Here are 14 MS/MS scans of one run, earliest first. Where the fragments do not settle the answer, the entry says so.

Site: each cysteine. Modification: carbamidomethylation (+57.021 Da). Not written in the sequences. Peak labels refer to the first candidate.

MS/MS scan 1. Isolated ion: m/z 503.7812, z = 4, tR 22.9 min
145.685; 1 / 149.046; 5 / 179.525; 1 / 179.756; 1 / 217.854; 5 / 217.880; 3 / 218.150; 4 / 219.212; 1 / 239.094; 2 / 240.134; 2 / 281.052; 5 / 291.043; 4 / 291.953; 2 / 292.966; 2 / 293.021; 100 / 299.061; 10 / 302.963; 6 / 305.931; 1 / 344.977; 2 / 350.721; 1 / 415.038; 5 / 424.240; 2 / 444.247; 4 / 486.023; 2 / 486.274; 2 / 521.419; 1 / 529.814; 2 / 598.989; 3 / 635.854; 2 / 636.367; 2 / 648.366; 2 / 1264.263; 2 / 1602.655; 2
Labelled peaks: 218.150 (y2 +AK); 486.274 (b4)
Putative IDs: {"LLVCQVCIKLADINGPAK": 0.60}

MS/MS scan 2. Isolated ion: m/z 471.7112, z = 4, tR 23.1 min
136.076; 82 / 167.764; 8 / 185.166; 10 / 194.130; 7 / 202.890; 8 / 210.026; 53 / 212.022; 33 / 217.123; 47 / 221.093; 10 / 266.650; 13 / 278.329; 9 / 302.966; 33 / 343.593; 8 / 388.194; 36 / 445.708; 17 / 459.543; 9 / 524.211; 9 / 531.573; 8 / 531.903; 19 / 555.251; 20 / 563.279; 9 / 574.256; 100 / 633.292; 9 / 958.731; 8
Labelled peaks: 266.650 (y4++); 388.194 (y7++ +GGE); 445.708 (y8++ +D); 459.543 (y12+++); 531.573 (y14+++ +TD); 555.251 (y15+++ +A); 574.256 (y16+++ +G); 221.093 (b2 +YG); 136.076 (immonium Y)
Putative IDs: {"YGATDRSQDDGGENRSR": 0.90}
Chemical formula: C72H114N28O32
Monoisotopic mass: 1882.8154 Da
Intensity explained: 52%

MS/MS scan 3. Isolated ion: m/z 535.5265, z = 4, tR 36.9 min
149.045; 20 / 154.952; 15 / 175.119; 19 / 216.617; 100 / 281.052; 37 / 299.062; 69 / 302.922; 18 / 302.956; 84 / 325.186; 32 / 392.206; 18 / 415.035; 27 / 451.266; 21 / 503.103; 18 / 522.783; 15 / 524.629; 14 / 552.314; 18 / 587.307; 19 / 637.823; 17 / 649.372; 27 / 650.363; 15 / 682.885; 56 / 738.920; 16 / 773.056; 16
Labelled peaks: 175.119 (y1 +R); 451.266 (y3 +YL); 552.314 (y4 +T); 649.372 (y5 +P); 325.186 (y5++); 522.783 (b9++); 587.307 (b10++ +E); 637.823 (b11++ +T)
Putative IDs: {"VKREPAEPHETSEPTYLR": 0.90}
Chemical formula: C93H147N27O31
Monoisotopic mass: 2138.0756 Da
Intensity explained: 24%

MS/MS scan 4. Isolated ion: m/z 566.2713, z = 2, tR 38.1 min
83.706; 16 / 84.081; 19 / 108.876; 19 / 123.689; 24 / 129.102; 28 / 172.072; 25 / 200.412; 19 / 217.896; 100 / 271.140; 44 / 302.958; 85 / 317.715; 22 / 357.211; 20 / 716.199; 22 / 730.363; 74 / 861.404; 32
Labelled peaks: 730.363 (y6); 861.404 (y7 +M); 172.072 (b2 +NG); 271.140 (b3 +V)
Putative IDs: {"NGVMPSHFSR": 0.90}
Chemical formula: C48H74N16O14S
Monoisotopic mass: 1130.5291 Da
Intensity explained: 32%

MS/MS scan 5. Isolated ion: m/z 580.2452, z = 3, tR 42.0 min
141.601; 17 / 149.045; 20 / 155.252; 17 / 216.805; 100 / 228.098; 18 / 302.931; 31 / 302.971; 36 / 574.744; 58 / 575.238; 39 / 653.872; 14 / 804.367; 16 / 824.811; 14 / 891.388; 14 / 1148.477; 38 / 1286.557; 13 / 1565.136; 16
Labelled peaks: 804.367 (y7); 891.388 (y8 +S); 1148.477 (y10 +PC); 574.744 (y10++)
Putative IDs: {"[Acetyl]-AMTGSTPCSSMSNHTK": 0.60}

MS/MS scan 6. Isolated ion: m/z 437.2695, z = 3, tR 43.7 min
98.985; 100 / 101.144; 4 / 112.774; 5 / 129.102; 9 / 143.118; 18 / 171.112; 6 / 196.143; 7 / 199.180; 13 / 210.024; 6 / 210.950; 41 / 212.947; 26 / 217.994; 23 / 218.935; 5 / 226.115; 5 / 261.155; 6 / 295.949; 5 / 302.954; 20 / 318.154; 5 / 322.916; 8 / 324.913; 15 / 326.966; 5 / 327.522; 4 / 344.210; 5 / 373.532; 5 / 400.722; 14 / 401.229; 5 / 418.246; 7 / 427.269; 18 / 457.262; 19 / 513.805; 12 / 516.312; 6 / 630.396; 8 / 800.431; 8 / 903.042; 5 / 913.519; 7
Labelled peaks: 800.431 (y8); 400.722 (y8++); 913.519 (y9 +I); 457.262 (y9++); 513.805 (y10++ +L); 171.112 (b2 +AV); 143.118 (a2)
Putative IDs: {"AVILIGGPQKGTR": 0.90}
Chemical formula: C58H104N18O16
Monoisotopic mass: 1308.7878 Da
Intensity explained: 19%

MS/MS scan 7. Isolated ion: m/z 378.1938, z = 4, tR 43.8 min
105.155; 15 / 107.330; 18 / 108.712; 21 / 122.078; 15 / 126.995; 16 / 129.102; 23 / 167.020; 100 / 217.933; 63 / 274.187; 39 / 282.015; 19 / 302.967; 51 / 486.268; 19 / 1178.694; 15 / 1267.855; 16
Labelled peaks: 274.187 (y2 +VR); 486.268 (y4 +PD)
Putative IDs: {"KFAMKEMGTPDVR": 0.60}

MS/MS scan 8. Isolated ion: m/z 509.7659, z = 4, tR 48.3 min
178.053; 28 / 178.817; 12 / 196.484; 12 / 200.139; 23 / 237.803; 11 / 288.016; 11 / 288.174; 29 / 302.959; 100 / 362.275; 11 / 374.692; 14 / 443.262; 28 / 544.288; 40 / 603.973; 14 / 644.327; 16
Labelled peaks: 644.327 (y5); 443.262 (y7++ +LK); 544.288 (y9++ +SD); 200.139 (a2)
Putative IDs: {"NLLHDNELSDLKEDKPR": 0.60}

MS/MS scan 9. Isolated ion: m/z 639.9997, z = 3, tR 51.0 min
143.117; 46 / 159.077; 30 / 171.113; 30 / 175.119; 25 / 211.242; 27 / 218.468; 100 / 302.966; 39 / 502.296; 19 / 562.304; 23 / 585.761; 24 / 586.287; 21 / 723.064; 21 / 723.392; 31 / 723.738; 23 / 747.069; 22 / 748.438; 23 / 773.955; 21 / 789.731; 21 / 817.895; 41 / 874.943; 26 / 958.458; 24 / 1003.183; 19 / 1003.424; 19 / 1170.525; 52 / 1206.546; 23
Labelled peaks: 175.119 (y1 +R); 958.458 (y8); 1170.525 (y10 +PD); 817.895 (y14++); 171.113 (b2 +AV); 748.438 (b7); 562.304 (b10++ +PDY); 143.117 (a2)
Putative IDs: {"AVIKAQHPDYSFGELSR": 0.90}
Chemical formula: C86H132N24O26
Monoisotopic mass: 1916.9745 Da
Intensity explained: 35%

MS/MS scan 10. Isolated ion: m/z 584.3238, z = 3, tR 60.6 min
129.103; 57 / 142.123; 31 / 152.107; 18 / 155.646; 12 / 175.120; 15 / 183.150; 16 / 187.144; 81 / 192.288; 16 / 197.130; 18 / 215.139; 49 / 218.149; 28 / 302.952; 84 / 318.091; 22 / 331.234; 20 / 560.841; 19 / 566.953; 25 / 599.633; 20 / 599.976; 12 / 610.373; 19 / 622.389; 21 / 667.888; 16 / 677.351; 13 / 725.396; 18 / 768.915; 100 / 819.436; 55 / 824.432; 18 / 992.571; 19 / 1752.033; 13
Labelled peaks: 218.149 (y2 +AK); 331.234 (y3 +L); 622.389 (y5 +YK); 992.571 (y8 +EQI); 560.841 (y9++ +K); 610.373 (y10++ +V); 667.888 (y11++ +D); 725.396 (y12++ +D); 768.915 (y13++ +S); 819.436 (y14++ +T); 215.139 (b2 +LT); 129.103 (y1-H2O); 197.130 (b2-H2O); 187.144 (a2); 318.091 (SDD internal)
Putative IDs: {"LTSDDVKEQIYKLAK": 0.99}
Chemical formula: C78H131N19O26
Monoisotopic mass: 1749.9513 Da
Intensity explained: 65%

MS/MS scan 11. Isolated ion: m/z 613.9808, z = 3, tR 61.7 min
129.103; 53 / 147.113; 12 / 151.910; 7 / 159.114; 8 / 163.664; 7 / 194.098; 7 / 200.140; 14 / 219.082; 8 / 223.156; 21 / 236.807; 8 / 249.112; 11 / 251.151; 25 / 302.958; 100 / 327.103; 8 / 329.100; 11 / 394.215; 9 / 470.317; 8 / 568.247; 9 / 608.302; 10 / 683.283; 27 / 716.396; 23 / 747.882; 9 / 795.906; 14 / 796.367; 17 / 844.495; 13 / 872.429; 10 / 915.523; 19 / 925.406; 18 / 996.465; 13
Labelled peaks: 147.113 (y1 +K); 716.396 (y6); 844.495 (y7 +K); 915.523 (y8 +A); 251.151 (b2 +HL); 249.112 (b4++ +DM); 568.247 (b5 +A); 683.283 (b6 +D); 796.367 (b7 +L); 925.406 (b8 +E); 996.465 (b9 +A); 129.103 (y1-H2O); 223.156 (a2); 608.302 (precursor-NH3+++); 200.140 (AK internal)
Putative IDs: {"HLDMADLEAKLQEAQK": 0.99}
Chemical formula: C78H130N22O27S
Monoisotopic mass: 1838.9196 Da
Intensity explained: 57%

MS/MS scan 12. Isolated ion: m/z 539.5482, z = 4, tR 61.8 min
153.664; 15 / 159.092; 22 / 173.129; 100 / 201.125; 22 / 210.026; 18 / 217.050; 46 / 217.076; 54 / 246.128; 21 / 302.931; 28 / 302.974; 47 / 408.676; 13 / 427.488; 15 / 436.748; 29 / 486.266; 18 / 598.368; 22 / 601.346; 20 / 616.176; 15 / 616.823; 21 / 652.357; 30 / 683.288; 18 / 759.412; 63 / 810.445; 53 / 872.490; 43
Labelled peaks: 601.346 (y6); 759.412 (y8 +GT); 872.490 (y9 +L); 436.748 (y9++); 616.823 (y12++ +SCI); 652.357 (y18+++); 201.125 (b2 +SL); 598.368 (b5 +LRQ); 810.445 (b7 +PD); 173.129 (a2)
Putative IDs: {"SLLRQPDISCILGTGGKSPR": 0.90}
Chemical formula: C91H159N29O29S
Monoisotopic mass: 2154.1579 Da
Intensity explained: 55%

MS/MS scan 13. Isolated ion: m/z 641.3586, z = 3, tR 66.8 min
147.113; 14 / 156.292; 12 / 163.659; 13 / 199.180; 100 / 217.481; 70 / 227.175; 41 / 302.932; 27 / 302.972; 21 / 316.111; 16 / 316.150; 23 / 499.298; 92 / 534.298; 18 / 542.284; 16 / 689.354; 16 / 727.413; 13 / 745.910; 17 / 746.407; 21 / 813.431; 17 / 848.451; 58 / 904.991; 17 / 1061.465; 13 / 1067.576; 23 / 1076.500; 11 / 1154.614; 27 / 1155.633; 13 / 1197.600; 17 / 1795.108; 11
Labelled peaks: 499.298 (y4); 727.413 (y6 +ID); 1067.576 (y9 +PKD); 534.298 (y9++); 1154.614 (y10 +S); 848.451 (y15++); 904.991 (y16++ +L); 227.175 (b2 +LL); 542.284 (b5 +ADE); 746.407 (y13-H2O++); 199.180 (a2); 316.111 (ADE internal)
Putative IDs: {"LLADELISPKDIDPVQR": 0.90}
Chemical formula: C85H144N22O28
Monoisotopic mass: 1921.0520 Da
Intensity explained: 60%

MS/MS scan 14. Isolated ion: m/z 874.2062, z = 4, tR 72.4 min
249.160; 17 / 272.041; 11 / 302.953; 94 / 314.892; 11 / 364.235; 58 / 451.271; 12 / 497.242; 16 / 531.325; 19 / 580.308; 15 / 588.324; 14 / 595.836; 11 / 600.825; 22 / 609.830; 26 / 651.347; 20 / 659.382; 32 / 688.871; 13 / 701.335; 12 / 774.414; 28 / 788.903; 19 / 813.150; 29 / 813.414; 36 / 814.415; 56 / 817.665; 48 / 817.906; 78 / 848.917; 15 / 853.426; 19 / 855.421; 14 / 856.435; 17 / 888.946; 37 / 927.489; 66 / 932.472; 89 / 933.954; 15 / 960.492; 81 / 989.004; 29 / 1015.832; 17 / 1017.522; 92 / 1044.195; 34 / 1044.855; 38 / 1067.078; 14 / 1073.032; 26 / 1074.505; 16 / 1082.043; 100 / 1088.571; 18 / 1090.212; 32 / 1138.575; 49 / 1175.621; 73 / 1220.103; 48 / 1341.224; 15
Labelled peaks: 531.325 (y5); 659.382 (y6 +Q); 774.414 (y7 +D); 960.492 (y8 +W); 1088.571 (y9 +K); 1175.621 (y10 +S); 788.903 (y14++); 853.426 (y15++ +E); 888.946 (y16++ +A); 932.472 (y17++ +S); 989.004 (y18++ +L); 1017.522 (y19++ +G); 1082.043 (y20++ +E); 1138.575 (y21++ +I); 1220.103 (y22++ +Y); 856.435 (y23+++ +K); 1044.195 (y28+++); 817.665 (y29++++ +H); 364.235 (b3 +LLH); 451.271 (b4 +S); 580.308 (b5 +E); 651.347 (b6 +A); 814.415 (b7 +Y); 927.489 (b8 +L); 609.830 (b10++ +KY); 1073.032 (y20-H2O++); 600.825 (b10-H2O++)
Putative IDs: {"LLHSEAYLKYIEGLSAESNSISKWDQTLAAR": 0.99}
Chemical formula: C156H245N41O50
Monoisotopic mass: 3492.7889 Da
Intensity explained: 69%

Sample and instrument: Source species: Homo sapiens. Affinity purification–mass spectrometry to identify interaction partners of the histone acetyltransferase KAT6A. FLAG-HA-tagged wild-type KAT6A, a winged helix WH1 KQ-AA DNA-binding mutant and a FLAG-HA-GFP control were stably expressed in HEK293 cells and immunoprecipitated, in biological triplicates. Recorded for this sample: strain: HEK293; material: cells; extract: FLAG immunoprecipitation. The proteins underwent trypsin digestion. Setup: Q Exactive HF, HCD.